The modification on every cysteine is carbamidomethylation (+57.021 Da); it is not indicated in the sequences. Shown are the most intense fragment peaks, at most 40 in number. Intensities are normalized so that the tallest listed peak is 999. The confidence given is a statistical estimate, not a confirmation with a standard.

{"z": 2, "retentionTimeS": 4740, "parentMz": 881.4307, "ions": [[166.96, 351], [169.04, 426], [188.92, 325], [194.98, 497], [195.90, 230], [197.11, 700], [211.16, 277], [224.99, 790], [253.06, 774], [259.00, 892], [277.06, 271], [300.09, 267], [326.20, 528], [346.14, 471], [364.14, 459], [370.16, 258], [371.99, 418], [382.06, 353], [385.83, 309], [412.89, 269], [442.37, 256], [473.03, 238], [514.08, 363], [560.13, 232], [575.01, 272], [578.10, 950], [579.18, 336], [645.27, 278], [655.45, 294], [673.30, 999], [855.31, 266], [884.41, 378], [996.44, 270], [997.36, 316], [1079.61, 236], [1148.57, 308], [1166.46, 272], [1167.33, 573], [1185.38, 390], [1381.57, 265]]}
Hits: {"SHFGPFPLLTSPVEM[Oxidation]S": "99%"}
Mods: oxidation on M15; Chemical formula: C81H120N18O24S; Calculated monoisotopic mass: 1760.8444 Da; Bonds covered: 8 of 15; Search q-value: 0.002; Neutral mass: 1760.847 Da; Residues the ladder does not order: S1-H2, G4-F6, P7-L8, T10-S11, P12-V13, M15-S16
Peaks accounted for: 253.06: y2, 382.06: y3, 578.10: y5, 224.99: b2, 371.99: b3, 673.30: b6, 442.37: b8++, 996.44: b9, 560.13: y5-H2O, 655.45: b6-H2O, 1079.61: b10-H2O, 1166.46: b11-H2O, 197.11: a2, 645.27: a6, 855.31: a8, 579.18: y5 iso1

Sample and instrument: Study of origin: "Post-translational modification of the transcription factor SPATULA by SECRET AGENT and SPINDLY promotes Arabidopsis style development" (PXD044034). Sample: Arabidopsis thaliana. The protein sample was treated with trypsin for digestion. Peptides were fragmented with HCD and the spectra were recorded on Orbitrap Fusion. Fragment tolerance: 0.5 m/z.